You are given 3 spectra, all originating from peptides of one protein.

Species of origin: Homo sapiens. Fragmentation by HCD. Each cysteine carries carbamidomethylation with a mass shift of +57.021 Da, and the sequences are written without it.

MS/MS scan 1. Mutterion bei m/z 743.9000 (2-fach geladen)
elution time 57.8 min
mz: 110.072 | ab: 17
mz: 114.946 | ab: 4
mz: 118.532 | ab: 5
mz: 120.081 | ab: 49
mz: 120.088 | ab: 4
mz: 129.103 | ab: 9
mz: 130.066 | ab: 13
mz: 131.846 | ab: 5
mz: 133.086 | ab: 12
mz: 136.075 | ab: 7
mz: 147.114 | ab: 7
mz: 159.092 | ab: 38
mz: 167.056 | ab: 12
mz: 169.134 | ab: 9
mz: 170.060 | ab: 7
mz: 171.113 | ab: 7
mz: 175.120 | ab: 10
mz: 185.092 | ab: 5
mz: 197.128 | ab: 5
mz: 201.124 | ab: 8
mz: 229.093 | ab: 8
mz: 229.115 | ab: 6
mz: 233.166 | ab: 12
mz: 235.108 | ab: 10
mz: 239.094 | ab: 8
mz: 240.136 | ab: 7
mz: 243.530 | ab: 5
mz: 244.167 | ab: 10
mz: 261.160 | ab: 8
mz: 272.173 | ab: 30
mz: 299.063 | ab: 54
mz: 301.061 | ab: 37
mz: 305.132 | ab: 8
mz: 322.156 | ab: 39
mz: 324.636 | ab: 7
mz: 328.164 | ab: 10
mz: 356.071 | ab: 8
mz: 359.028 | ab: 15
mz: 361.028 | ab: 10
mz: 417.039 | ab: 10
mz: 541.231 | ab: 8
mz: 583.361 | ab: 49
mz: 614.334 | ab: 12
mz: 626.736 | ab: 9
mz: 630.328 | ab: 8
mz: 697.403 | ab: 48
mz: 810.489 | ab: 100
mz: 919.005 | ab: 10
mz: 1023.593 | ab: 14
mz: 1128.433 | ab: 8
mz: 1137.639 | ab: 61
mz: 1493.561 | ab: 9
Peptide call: WYNNVINPTLPR
Chance of being right: 99%
Not ruled out: n/a
Identified fragments:
mz: 110.072 | ab: 17 | ann: ?
mz: 114.946 | ab: 4 | ann: ?
mz: 118.532 | ab: 5 | ann: ?
mz: 120.081 | ab: 49 | ann: ?
mz: 120.088 | ab: 4 | ann: ?
mz: 129.103 | ab: 9 | ann: ?
mz: 130.066 | ab: 13 | ann: ?
mz: 131.846 | ab: 5 | ann: ?
mz: 133.086 | ab: 12 | ann: ?
mz: 136.075 | ab: 7 | ann: Y immonium
mz: 147.114 | ab: 7 | ann: ?
mz: 159.092 | ab: 38 | ann: W immonium
mz: 167.056 | ab: 12 | ann: ?
mz: 169.134 | ab: 9 | ann: ?
mz: 170.060 | ab: 7 | ann: ?
mz: 171.113 | ab: 7 | ann: ?
mz: 175.120 | ab: 10 | ann: y1
mz: 185.092 | ab: 5 | ann: ?
mz: 197.128 | ab: 5 | ann: ?
mz: 201.124 | ab: 8 | ann: ?
mz: 229.093 | ab: 8 | ann: NN internal
mz: 229.115 | ab: 6 | ann: ?
mz: 233.166 | ab: 12 | ann: ?
mz: 235.108 | ab: 10 | ann: ?
mz: 239.094 | ab: 8 | ann: ?
mz: 240.136 | ab: 7 | ann: ?
mz: 243.530 | ab: 5 | ann: ?
mz: 244.167 | ab: 10 | ann: ?
mz: 261.160 | ab: 8 | ann: ?
mz: 272.173 | ab: 30 | ann: y2
mz: 299.063 | ab: 54 | ann: ?
mz: 301.061 | ab: 37 | ann: ?
mz: 305.132 | ab: 8 | ann: ?
mz: 322.156 | ab: 39 | ann: a2
mz: 324.636 | ab: 7 | ann: ?
mz: 328.164 | ab: 10 | ann: NNV internal
mz: 356.071 | ab: 8 | ann: ?
mz: 359.028 | ab: 15 | ann: ?
mz: 361.028 | ab: 10 | ann: ?
mz: 417.039 | ab: 10 | ann: ?
mz: 541.231 | ab: 8 | ann: ?
mz: 583.361 | ab: 49 | ann: y5
mz: 614.334 | ab: 12 | ann: ?
mz: 626.736 | ab: 9 | ann: ?
mz: 630.328 | ab: 8 | ann: ?
mz: 697.403 | ab: 48 | ann: y6
mz: 810.489 | ab: 100 | ann: y7
mz: 919.005 | ab: 10 | ann: ?
mz: 1023.593 | ab: 14 | ann: y9
mz: 1128.433 | ab: 8 | ann: ?
mz: 1137.639 | ab: 61 | ann: y10
mz: 1493.561 | ab: 9 | ann: ?

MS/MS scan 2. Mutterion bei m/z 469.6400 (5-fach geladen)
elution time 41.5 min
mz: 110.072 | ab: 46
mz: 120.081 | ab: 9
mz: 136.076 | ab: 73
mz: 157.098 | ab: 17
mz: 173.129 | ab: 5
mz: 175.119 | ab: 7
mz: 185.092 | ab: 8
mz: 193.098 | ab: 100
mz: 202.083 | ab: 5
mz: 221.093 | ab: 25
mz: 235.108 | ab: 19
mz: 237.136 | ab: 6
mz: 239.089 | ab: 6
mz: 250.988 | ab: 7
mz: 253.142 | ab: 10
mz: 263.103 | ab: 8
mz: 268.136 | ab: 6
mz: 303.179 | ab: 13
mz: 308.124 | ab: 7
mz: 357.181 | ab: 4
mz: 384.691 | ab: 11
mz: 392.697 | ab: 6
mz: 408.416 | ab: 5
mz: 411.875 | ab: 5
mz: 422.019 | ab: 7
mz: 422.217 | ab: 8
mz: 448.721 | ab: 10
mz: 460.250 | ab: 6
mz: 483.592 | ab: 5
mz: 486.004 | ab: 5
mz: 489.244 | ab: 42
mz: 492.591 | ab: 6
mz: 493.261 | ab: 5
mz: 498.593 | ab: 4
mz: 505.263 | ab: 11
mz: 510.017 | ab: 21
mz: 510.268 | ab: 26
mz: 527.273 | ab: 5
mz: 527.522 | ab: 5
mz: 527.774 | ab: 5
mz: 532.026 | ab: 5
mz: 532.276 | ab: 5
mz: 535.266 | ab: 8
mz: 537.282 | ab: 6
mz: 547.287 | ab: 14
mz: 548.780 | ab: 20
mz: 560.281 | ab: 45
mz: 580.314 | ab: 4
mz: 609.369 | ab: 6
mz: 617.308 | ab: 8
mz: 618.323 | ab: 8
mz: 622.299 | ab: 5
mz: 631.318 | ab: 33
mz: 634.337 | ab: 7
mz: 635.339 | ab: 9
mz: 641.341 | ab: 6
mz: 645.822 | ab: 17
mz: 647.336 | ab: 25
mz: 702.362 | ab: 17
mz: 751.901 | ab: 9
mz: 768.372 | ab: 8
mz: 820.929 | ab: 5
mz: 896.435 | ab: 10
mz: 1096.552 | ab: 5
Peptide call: GYSPSNVHVIGHSLGAHAAGEAGR
Chance of being right: 99%
Not ruled out: n/a
Identified fragments:
mz: 110.072 | ab: 46 | ann: H immonium
mz: 120.081 | ab: 9 | ann: ?
mz: 136.076 | ab: 73 | ann: Y immonium
mz: 157.098 | ab: 17 | ann: SP-CO internal
mz: 173.129 | ab: 5 | ann: ?
mz: 175.119 | ab: 7 | ann: y1
mz: 185.092 | ab: 8 | ann: SP internal
mz: 193.098 | ab: 100 | ann: a2
mz: 202.083 | ab: 5 | ann: SN internal
mz: 221.093 | ab: 25 | ann: b2
mz: 235.108 | ab: 19 | ann: ?
mz: 237.136 | ab: 6 | ann: VH internal
mz: 239.089 | ab: 6 | ann: ?
mz: 250.988 | ab: 7 | ann: ?
mz: 253.142 | ab: 10 | ann: ?
mz: 263.103 | ab: 8 | ann: ?
mz: 268.136 | ab: 6 | ann: ?
mz: 303.179 | ab: 13 | ann: y3
mz: 308.124 | ab: 7 | ann: b3
mz: 357.181 | ab: 4 | ann: ?
mz: 384.691 | ab: 11 | ann: y8++
mz: 392.697 | ab: 6 | ann: ?
mz: 408.416 | ab: 5 | ann: ?
mz: 411.875 | ab: 5 | ann: y13+++
mz: 422.019 | ab: 7 | ann: ?
mz: 422.217 | ab: 8 | ann: ?
mz: 448.721 | ab: 10 | ann: y10++
mz: 460.250 | ab: 6 | ann: ?
mz: 483.592 | ab: 5 | ann: ?
mz: 486.004 | ab: 5 | ann: ?
mz: 489.244 | ab: 42 | ann: y5
mz: 492.591 | ab: 6 | ann: ?
mz: 493.261 | ab: 5 | ann: ?
mz: 498.593 | ab: 4 | ann: ?
mz: 505.263 | ab: 11 | ann: y11++
mz: 510.017 | ab: 21 | ann: ?
mz: 510.268 | ab: 26 | ann: ?
mz: 527.273 | ab: 5 | ann: ?
mz: 527.522 | ab: 5 | ann: ?
mz: 527.774 | ab: 5 | ann: b10++
mz: 532.026 | ab: 5 | ann: ?
mz: 532.276 | ab: 5 | ann: ?
mz: 535.266 | ab: 8 | ann: PSNVH internal
mz: 537.282 | ab: 6 | ann: ?
mz: 547.287 | ab: 14 | ann: y17+++
mz: 548.780 | ab: 20 | ann: y12++
mz: 560.281 | ab: 45 | ann: y6
mz: 580.314 | ab: 4 | ann: y18+++
mz: 609.369 | ab: 6 | ann: ?
mz: 617.308 | ab: 8 | ann: y13++
mz: 618.323 | ab: 8 | ann: y19+++
mz: 622.299 | ab: 5 | ann: ?
mz: 631.318 | ab: 33 | ann: y7
mz: 634.337 | ab: 7 | ann: PSNVHV internal
mz: 635.339 | ab: 9 | ann: ?
mz: 641.341 | ab: 6 | ann: ?
mz: 645.822 | ab: 17 | ann: y14++
mz: 647.336 | ab: 25 | ann: y20+++
mz: 702.362 | ab: 17 | ann: y15++
mz: 751.901 | ab: 9 | ann: y16++
mz: 768.372 | ab: 8 | ann: y8
mz: 820.929 | ab: 5 | ann: ?
mz: 896.435 | ab: 10 | ann: y10
mz: 1096.552 | ab: 5 | ann: y12

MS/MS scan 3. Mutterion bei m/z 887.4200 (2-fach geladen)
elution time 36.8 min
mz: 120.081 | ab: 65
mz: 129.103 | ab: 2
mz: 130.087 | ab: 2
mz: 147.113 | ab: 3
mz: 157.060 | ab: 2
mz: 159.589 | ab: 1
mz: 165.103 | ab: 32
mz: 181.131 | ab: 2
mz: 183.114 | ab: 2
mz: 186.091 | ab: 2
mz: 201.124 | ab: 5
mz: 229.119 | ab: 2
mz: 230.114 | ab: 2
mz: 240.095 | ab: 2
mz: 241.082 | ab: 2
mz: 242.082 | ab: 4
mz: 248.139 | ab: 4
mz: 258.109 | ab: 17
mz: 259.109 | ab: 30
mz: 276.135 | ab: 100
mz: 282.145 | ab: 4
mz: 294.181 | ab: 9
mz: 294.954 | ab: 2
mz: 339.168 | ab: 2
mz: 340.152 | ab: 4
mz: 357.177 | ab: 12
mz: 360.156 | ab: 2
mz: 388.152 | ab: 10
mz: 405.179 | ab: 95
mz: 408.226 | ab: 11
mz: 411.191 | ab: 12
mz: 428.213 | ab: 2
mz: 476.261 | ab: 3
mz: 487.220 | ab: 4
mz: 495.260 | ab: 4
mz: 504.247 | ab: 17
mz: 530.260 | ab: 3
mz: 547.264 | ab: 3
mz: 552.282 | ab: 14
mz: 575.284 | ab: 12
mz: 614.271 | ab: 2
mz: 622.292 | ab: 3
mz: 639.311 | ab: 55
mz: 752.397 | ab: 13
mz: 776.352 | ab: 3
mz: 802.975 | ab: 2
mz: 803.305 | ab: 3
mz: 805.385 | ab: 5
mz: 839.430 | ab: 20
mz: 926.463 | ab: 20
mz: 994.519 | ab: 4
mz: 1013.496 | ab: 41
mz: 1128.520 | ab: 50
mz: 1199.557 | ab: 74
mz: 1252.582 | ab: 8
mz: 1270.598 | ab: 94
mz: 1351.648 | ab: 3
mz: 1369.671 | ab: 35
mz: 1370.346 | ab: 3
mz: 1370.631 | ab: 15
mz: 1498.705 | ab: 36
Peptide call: FQEVAADSSSISGSNFK
Chance of being right: 99%
Not ruled out: n/a
Identified fragments:
mz: 120.081 | ab: 65 | ann: F immonium
mz: 129.103 | ab: 2 | ann: y1-H2O
mz: 130.087 | ab: 2 | ann: y1-NH3
mz: 147.113 | ab: 3 | ann: y1
mz: 157.060 | ab: 2 | ann: ?
mz: 159.589 | ab: 1 | ann: ?
mz: 165.103 | ab: 32 | ann: ?
mz: 181.131 | ab: 2 | ann: ?
mz: 183.114 | ab: 2 | ann: SI-H2O internal
mz: 186.091 | ab: 2 | ann: ?
mz: 201.124 | ab: 5 | ann: SI internal
mz: 229.119 | ab: 2 | ann: EV internal
mz: 230.114 | ab: 2 | ann: QE-CO internal
mz: 240.095 | ab: 2 | ann: ?
mz: 241.082 | ab: 2 | ann: ?
mz: 242.082 | ab: 4 | ann: ?
mz: 248.139 | ab: 4 | ann: a2
mz: 258.109 | ab: 17 | ann: QE internal
mz: 259.109 | ab: 30 | ann: b2-NH3
mz: 276.135 | ab: 100 | ann: b2
mz: 282.145 | ab: 4 | ann: ?
mz: 294.181 | ab: 9 | ann: y2
mz: 294.954 | ab: 2 | ann: ?
mz: 339.168 | ab: 2 | ann: QEV-H2O internal
mz: 340.152 | ab: 4 | ann: ?
mz: 357.177 | ab: 12 | ann: QEV internal
mz: 360.156 | ab: 2 | ann: ?
mz: 388.152 | ab: 10 | ann: b3-NH3
mz: 405.179 | ab: 95 | ann: b3
mz: 408.226 | ab: 11 | ann: y3
mz: 411.191 | ab: 12 | ann: ?
mz: 428.213 | ab: 2 | ann: QEVA internal
mz: 476.261 | ab: 3 | ann: ?
mz: 487.220 | ab: 4 | ann: b4-NH3
mz: 495.260 | ab: 4 | ann: y4
mz: 504.247 | ab: 17 | ann: b4
mz: 530.260 | ab: 3 | ann: ?
mz: 547.264 | ab: 3 | ann: ?
mz: 552.282 | ab: 14 | ann: y5
mz: 575.284 | ab: 12 | ann: b5
mz: 614.271 | ab: 2 | ann: ?
mz: 622.292 | ab: 3 | ann: y6-NH3
mz: 639.311 | ab: 55 | ann: y6
mz: 752.397 | ab: 13 | ann: y7
mz: 776.352 | ab: 3 | ann: ?
mz: 802.975 | ab: 2 | ann: ?
mz: 803.305 | ab: 3 | ann: ?
mz: 805.385 | ab: 5 | ann: ?
mz: 839.430 | ab: 20 | ann: y8
mz: 926.463 | ab: 20 | ann: y9
mz: 994.519 | ab: 4 | ann: ?
mz: 1013.496 | ab: 41 | ann: y10
mz: 1128.520 | ab: 50 | ann: y11
mz: 1199.557 | ab: 74 | ann: y12
mz: 1252.582 | ab: 8 | ann: y13-H2O
mz: 1270.598 | ab: 94 | ann: y13
mz: 1351.648 | ab: 3 | ann: y14-H2O
mz: 1369.671 | ab: 35 | ann: y14
mz: 1370.346 | ab: 3 | ann: ?
mz: 1370.631 | ab: 15 | ann: ?
mz: 1498.705 | ab: 36 | ann: y15

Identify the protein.
Pancreatic triacylglycerol lipase (PNLIP, P16233).

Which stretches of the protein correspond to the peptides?
FQEVAADSSSISGSNFK (66-82), GYSPSNVHVIGHSLGAHAAGEAGR (157-180), WYNNVINPTLPR (419-430).

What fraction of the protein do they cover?
53 out of 465 residues (11%).